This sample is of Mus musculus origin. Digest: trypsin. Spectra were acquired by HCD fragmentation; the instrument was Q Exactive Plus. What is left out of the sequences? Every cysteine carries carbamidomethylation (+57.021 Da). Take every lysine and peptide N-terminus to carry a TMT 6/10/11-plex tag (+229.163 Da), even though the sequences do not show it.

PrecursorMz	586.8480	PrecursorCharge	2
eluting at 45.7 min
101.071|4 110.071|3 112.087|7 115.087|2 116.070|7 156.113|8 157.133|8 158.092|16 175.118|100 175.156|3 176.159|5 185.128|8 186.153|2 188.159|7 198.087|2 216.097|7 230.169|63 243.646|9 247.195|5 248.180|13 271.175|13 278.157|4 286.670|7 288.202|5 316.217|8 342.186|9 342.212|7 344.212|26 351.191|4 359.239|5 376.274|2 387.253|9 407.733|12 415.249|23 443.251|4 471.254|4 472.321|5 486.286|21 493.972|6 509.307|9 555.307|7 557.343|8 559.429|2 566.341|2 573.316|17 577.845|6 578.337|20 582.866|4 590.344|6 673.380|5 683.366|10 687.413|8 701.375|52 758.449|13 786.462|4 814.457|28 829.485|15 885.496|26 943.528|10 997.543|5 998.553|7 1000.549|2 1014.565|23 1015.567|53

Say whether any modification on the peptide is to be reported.
Negative.

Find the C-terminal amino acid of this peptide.
Arginine (R).

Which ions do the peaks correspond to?
y1 175.118; y2 288.202; y3 359.239; y4 472.321; y6 687.413; y7 758.449; y8 829.485; b1 344.212; b2 415.249; b3 486.286; b4 573.316; b5 701.375; b6 814.457; b7 885.496; y1-NH3 158.092; y2-NH3 271.175; y3-NH3 342.212; b4-H2O 555.307; b5-H2O 683.366; a1 316.217; a2 387.253; a5 673.380; a6 786.462; precursor-H2O²⁺ 577.845; precursor-NH3²⁺ 578.337; internal LA-CO 157.133; internal LA 185.128; internal SQ-H2O 198.087; internal SQ 216.097; imm(Q) 101.071; imm(R-NH3) 112.087; whole tag 230.169

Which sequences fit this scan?
NAASQLAIR
Match confidence: high
Runners-up: nothing close

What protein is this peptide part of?
Large ribosomal subunit protein mL45 (Mrpl45, Q9D0Q7), residues 115 to 123.